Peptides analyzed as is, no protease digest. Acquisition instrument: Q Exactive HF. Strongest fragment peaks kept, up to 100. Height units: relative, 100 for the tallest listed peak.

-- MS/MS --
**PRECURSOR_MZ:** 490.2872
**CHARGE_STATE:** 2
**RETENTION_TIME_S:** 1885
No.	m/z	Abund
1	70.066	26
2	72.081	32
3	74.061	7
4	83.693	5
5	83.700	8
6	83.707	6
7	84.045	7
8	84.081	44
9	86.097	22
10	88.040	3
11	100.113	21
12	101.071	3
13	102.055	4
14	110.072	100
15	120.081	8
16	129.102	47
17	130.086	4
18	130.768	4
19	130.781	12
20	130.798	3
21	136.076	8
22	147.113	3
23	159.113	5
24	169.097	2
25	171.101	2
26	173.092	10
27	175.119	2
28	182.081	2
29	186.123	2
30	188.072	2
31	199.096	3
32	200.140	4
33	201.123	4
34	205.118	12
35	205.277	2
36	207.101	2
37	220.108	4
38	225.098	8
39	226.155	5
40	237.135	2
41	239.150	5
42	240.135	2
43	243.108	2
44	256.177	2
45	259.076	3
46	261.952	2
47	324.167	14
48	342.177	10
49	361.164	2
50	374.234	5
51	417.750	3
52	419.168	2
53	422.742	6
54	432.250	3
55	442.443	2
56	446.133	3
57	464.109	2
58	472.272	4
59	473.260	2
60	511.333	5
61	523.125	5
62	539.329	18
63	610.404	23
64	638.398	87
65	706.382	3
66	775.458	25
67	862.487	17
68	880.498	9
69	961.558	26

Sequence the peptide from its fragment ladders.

Since the precursor at m/z 490.2872 has charge 2+, its neutral mass is 978.560 Da.

y ions, from the C-terminus, starting at water plus a proton (19.018):
y2 205.118: +186.100 = a gap (could be S + V, in either order)
y3 342.177: +137.059 = H
y(n) 880.498: +538.321 = a gap, left open
Last y -> MH+ (whole peptide): 99.07 = V

The b-ion series, read from the N-terminus, with a start of 1.007 (one proton):
b2 256.177: +255.170 = a gap (could be R + V, in either order)
b(n) 539.329: +283.152 = a gap (could be P + W, in either order)
b(n) 638.398: +99.069 = V
b(n) 775.458: +137.060 = H
b(n) 862.487: +87.029 = S
Gap from the last b ion to MH+ - H2O: 99.07 = V

Given the precursor mass, the b ion at 256.177 and the y ion at 880.498 break bonds that are 156.10 apart: R

That gives VR[gap 283.152]VHSV; these steps do not settle the rest.

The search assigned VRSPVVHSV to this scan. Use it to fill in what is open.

The gap of 283.152 is SPV, calculated 283.153.
Peptide mass: 978.561 Da (calculated).

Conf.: very high
Peak identities: 70.066 (Imm-P); 72.081 (Imm-V); 110.072 (Imm-H); 205.118 (y2); 225.098 (int. HS); 237.135 (int. VH); 239.150 (b2-17); 256.177 (b2); 324.167 (y3-18); 342.177 (y3); 422.742 (b8-18^2); 511.333 (a5); 539.329 (b5); 610.404 (a6); 638.398 (b6); 706.382 (y7-18); 775.458 (b7); 862.487 (b8); 880.498 (y8)